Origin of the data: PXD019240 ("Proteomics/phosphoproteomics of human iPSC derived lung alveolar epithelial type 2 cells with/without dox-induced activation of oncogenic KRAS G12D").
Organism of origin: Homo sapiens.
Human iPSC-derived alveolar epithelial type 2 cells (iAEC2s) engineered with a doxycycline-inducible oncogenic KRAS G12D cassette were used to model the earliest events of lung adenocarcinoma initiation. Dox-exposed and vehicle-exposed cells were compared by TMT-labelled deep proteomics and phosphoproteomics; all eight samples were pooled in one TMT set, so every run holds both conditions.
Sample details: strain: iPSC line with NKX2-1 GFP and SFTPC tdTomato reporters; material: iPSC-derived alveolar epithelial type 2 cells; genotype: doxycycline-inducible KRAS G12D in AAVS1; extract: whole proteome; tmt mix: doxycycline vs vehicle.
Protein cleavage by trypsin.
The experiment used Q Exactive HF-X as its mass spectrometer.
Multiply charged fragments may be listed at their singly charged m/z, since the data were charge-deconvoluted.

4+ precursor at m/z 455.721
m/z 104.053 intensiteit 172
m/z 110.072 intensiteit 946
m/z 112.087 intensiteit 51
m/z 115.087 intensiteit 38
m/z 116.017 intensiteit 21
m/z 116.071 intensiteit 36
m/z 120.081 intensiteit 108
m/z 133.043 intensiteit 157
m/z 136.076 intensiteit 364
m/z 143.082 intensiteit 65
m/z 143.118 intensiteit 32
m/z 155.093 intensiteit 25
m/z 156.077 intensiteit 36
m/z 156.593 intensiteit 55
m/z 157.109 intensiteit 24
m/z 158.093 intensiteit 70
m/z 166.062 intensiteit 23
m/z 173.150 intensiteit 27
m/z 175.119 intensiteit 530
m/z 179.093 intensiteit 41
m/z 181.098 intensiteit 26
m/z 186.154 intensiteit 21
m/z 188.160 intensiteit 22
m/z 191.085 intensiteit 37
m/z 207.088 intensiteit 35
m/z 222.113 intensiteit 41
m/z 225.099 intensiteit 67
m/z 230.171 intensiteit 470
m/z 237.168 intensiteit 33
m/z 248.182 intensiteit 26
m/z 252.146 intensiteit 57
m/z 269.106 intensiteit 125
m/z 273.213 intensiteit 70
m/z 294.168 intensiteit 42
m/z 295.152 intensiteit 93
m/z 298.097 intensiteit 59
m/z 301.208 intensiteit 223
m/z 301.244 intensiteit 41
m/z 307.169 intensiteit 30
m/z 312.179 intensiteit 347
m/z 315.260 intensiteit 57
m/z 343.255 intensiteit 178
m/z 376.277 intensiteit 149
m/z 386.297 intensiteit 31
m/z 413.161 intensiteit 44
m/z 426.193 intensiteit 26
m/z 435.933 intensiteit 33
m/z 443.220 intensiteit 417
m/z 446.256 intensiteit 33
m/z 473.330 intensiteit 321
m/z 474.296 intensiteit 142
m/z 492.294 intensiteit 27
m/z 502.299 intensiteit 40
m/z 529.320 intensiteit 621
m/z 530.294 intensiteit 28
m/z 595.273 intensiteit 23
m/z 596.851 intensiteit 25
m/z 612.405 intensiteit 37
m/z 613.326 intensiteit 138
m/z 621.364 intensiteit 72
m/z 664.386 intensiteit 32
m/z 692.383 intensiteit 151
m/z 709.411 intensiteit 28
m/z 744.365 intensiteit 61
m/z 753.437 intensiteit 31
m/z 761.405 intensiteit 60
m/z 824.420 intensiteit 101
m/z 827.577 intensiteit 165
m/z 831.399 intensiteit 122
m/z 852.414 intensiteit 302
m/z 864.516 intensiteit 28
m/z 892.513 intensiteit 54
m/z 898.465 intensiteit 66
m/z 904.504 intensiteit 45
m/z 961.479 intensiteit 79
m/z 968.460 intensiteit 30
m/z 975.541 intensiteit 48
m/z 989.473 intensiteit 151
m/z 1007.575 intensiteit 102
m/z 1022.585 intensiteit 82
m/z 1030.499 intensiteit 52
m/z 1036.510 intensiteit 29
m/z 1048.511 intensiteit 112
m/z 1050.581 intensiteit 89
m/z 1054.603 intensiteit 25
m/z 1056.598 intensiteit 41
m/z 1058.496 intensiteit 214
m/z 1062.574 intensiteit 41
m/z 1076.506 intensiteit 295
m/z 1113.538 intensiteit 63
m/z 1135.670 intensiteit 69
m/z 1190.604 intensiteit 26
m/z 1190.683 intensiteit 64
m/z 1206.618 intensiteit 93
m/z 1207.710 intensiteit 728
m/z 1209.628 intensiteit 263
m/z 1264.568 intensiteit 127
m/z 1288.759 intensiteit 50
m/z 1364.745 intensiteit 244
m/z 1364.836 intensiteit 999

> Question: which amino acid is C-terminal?
Arginine (R).

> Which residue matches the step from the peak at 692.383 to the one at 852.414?
gap=160.031; residue=cysteine (C) with carbamidomethylation; residue mass=160.031

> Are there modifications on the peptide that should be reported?
Yes, list a TMT 6/10/11-plex tag on the N-terminus and carbamidomethylation on C5.

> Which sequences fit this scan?
(+229.16)-ALDYC(+57.02)HSMGIMHR
Certainty: 0.99

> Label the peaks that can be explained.
104.053 → Imm-M
110.072 → Imm-H
112.087 → Imm-R-17
133.043 → Imm-C(cam)
136.076 → Imm-Y
156.593 → y2^2+
157.109 → y1-18
158.093 → y1-17
175.119 → y1
207.088 → HS-18 internal
222.113 → y3^2+
225.099 → HS internal
230.171 → whole tag
269.106 → MH internal
273.213 → a1
294.168 → y2-18
295.152 → y2-17
298.097 → C(+57.02)H internal
301.208 → b1
307.169 → y5^2+
312.179 → y2
386.297 → a2
413.161 → HSMG internal
426.193 → y3-17
443.220 → y3
529.320 → b3
595.273 → b8-18^2+
613.326 → y5
664.386 → a4
692.383 → b4
744.365 → y6
824.420 → a5
831.399 → y7
852.414 → b5
961.479 → a6
968.460 → y8
989.473 → b6
1048.511 → a7
1058.496 → b7-18
1076.506 → b7
1264.568 → b9

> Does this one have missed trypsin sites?
No missed cleavages.

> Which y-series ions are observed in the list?
y1, y2, y3, y5, y6, y7 and y8.

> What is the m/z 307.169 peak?
The ion at m/z 307.169 is y5^2+, corresponding to the last 5 residues (GIMHR), charge 2+.

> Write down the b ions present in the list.
b1, b3, b4, b5, b6, b7 and b9.